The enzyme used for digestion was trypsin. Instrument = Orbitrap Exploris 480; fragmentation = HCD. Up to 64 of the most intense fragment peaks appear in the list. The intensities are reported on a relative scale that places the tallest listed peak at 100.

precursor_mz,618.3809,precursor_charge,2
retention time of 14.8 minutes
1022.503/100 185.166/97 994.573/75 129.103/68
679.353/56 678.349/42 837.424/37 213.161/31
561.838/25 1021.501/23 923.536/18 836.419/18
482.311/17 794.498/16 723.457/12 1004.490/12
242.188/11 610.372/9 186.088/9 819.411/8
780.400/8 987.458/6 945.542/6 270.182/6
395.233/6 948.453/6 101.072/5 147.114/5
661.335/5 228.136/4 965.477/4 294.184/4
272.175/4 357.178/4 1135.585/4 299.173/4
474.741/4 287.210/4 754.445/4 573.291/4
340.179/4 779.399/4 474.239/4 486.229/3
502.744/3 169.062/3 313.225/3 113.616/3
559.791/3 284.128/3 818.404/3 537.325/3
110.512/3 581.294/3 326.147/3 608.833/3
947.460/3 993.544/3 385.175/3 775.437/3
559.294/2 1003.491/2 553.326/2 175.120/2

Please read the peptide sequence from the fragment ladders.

The precursor is at m/z 618.3809, its charge is 2+, and its neutral mass is 1234.747 Da.

From the C-terminus, the y series, with water plus one proton (19.018) as its origin:
y1 175.120: +156.102 = R
y2 272.175: +97.055 = P
y4 482.311: +210.136 = a gap (could be L/I + P, in either order)
y5 610.372: +128.061 = Q
y6 723.457: +113.085 = L/I
y7 794.498: +71.041 = A
y8 923.536: +129.038 = E
y9 994.573: +71.037 = A
Interval from the last y ion to the full peptide (MH+): 241.18 = a gap (could be K + L/I, in either order)

b ladder from the N-terminus, baseline proton = 1.007:
b2 242.188: +241.181 = a gap (could be K + L/I, in either order)
b3 313.225: +71.037 = A
b? 754.445: +441.220 = a gap of unknown composition

The steps fix <gap 241.181>AEALQ<gap 210.136>PR, where a mass stands for residues that they leave open. L = Leu or Ile.

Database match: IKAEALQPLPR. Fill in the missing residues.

The gap of 241.181 is IK, calculated 241.179.
The gap of 210.136 is PL, calculated 210.137.
Calculated mass 1234.740 Da; observed 1234.747 Da.

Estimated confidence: near certain
Ions assigned: y1 +R = 175.120 | y2 +P = 272.175 | y4 +PL = 482.311 | y5 +Q = 610.372 | y6 +L = 723.457 | y7 +A = 794.498 | y8 +E = 923.536 | y9 +A = 994.573 | y10++ +K = 561.838 | b2 +IK = 242.188 | b3 +A = 313.225 | b7 = 754.445 | y10-NH3++ = 553.326 | immonium Q = 101.072
Likely co-fragmented peptide: VIGQGTPGETFK, 2+, precursor 617.33. Ions: y1 = 147.114 | b2 = 213.161 | b3 = 270.182 | y2 = 294.184 | y3 = 395.233 | y5 = 581.294 | y6 = 678.349 | y7 = 779.399 | y8 = 836.419 | y10 = 1021.501